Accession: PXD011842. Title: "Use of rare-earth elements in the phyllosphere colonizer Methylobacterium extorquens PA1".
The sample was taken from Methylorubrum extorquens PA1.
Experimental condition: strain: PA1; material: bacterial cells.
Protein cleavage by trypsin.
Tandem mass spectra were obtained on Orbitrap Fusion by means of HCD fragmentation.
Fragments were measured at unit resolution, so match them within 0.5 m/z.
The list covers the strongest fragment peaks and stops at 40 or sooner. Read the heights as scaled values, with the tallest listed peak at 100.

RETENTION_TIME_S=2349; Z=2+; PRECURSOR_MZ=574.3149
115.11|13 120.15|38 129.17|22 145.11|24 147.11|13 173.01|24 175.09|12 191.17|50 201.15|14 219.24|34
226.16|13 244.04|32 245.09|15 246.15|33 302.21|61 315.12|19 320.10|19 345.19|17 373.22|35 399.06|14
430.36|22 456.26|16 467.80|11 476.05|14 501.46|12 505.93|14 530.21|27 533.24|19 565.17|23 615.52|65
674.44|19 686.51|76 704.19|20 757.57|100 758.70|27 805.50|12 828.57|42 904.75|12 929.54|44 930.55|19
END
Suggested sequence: AFTAAANAAIAR - high
Mods: none
Formula: C50H82N16O15
Calculated monoisotopic mass: 1146.6146 Da
Precursor error: +0.6 ppm
Matched intensity: 66%
Bonds covered: 9 of 11
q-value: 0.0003
Precursor neutral mass: 1146.615 Da
Labelled peaks:
120.15: Imm-F
175.09: y1+
191.17: a2+
201.15: b2-H2O+
219.24: b2+
246.15: y2+
302.21: b3-H2O+
320.10: b3+
373.22: b4-H2O+
430.36: y4+
501.46: y5+
533.24: b6+
615.52: y6+
686.51: y7+
757.57: y8+
758.70: y8+ iso1
828.57: y9+
929.54: y10+
930.55: y10+ iso1